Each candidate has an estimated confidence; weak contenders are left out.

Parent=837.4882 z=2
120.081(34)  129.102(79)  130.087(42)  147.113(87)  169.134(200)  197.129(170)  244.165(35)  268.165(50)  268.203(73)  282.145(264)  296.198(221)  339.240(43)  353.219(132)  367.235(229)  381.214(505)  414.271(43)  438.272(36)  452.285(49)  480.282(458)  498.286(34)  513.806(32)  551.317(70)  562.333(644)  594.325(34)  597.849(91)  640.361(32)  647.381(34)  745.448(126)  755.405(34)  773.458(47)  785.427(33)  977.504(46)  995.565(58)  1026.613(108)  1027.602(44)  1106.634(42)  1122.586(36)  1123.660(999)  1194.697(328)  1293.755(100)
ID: (+42.01)-AAPVVAPPGVVVSRANK (high)
Theoretical neutral mass: 1672.9624 Da | Precursor error: -0.4 ppm | Explained intensity: 89% | Bonds covered: 8 of 16 | Species: Homo sapiens | Precursor neutral mass: 1672.962 Da | Stretches of unproven order: A1-A2, P8-V10, V11-N16
Peak annotations: y1-H2O at 129.102, y1-NH3 at 130.087, y1 at 147.113, internal PV-CO at 169.134, internal PV at 197.129, internal APV at 268.165, b3 at 282.145, internal PVV at 296.198, a4 at 353.219, internal APVV at 367.235, b4 at 381.214, a5 at 452.285, b5 at 480.282, y10²⁺ at 513.806, b6 at 551.317, y11²⁺ at 562.333, y12²⁺ at 597.849, y13²⁺ at 647.381, y15²⁺ at 745.448, y7 at 773.458, y10 at 1026.613, y11-NH3 at 1106.634, y11 at 1123.660, y12 at 1194.697, y13 at 1293.755

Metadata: The sample originates from Homo sapiens. Recorded for this sample: method: Q Exactive, LC-MS/MS. Proteolysis: trypsin. Spectra were acquired by HCD fragmentation.